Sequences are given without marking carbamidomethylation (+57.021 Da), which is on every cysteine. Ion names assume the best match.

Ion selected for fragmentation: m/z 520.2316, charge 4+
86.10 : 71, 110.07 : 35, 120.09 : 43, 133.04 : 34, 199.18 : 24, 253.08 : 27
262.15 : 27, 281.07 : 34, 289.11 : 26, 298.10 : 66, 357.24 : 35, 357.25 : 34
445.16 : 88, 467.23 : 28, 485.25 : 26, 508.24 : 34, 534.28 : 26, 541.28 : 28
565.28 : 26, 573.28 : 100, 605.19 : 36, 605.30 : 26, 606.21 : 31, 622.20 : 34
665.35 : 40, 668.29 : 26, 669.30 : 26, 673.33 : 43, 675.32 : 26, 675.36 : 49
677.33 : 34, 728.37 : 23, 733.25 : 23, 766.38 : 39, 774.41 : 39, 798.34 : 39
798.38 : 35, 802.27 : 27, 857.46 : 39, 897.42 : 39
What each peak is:
L/I immonium	86.10
H immonium	110.07
a1	133.04
b2	298.10
y3	357.25
y10²⁺	573.28
b4	605.19
y12²⁺	673.33
y6	675.36
y13-H2O²⁺	728.37
b5	733.25
y7	774.41
b6-H2O	802.27
y8-CH4SO	857.46
Match: CHFCQSISHM(+15.99)VASCPLK
Probability correct: 90%
Modifications: oxidation on M10
Chemical formula: C86H136N26O26S4
Theoretical neutral mass: 2076.9002 Da
Mass error: -1.4 ppm
Matched intensity: 42%
Bonds covered: 7 of 16
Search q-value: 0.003
Taxon: Homo sapiens
Measured neutral mass: 2076.897 Da
Order not shown by the fragments: C1-H2, F3-C4, S6-I7, S8-M10, A12-C14, P15-K17

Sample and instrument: The specimen is from Homo sapiens. Conditions of this sample: strain: 201B7 induced pluripotent stem cell line (passage 32); material: cell lysate tryptic digest. The digestion used trypsin. Measured on TripleTOF 5600.